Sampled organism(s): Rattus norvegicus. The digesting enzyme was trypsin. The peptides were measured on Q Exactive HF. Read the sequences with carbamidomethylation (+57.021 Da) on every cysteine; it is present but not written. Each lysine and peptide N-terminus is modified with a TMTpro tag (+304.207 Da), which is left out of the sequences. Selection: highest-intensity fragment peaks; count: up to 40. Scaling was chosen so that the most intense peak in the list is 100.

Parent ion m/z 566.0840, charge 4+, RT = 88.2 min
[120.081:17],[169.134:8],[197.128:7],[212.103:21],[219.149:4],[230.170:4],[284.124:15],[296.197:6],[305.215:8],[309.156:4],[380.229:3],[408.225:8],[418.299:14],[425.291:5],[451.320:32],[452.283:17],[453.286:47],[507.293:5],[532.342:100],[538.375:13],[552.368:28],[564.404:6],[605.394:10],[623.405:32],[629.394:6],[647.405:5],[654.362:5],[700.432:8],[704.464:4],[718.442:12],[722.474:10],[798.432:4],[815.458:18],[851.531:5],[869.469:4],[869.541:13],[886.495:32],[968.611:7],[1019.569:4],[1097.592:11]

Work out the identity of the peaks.
| m/z | ion |
|---|---|
| 451.320 | y1 +K |
| 552.368 | y2 +T |
| 623.405 | y3 +A |
| 722.474 | y4 +V |
| 869.541 | y5 +F |
| 968.611 | y6 +V |
| 418.299 | b1 +L |
| 532.342 | b2 +N |
| 629.394 | b3 +P |
| 700.432 | b4 +A |
| 815.458 | b5 +D |
| 886.495 | b6 +A |
| 1097.592 | b8 +PN |
| 605.394 | y3-H2O |
| 704.464 | y4-H2O |
| 851.531 | y5-H2O |
| 798.432 | b5-NH3 |
| 869.469 | b6-NH3 |
| 169.134 | int(PV-CO) |
| 197.128 | int(PV) |
| 212.103 | int(NP) |
| 284.124 | int(PAD) |
| 296.197 | int(PVV) |
| 309.156 | int(PNP) |
| 408.225 | int(PNPV) |
| 507.293 | int(PNPVV) |
| 654.362 | int(PNPVVF) |
| 120.081 | imm(F) |
| 305.215 | tag ion |

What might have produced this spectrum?
LNPADAPNPVVFVATK (prob. 99%)

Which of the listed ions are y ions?
y1, y2, y3, y4, y5 and y6.

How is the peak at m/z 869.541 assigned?
m/z: 869.541 | Ion: y5 | Description: the last 5 residues (FVATK), charge 1+

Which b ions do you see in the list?
b1, b2, b3, b4, b5, b6 and b8.

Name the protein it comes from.
Metastasis-associated gene family, member 2 (Mta2, B2GV01), residues 596 to 611.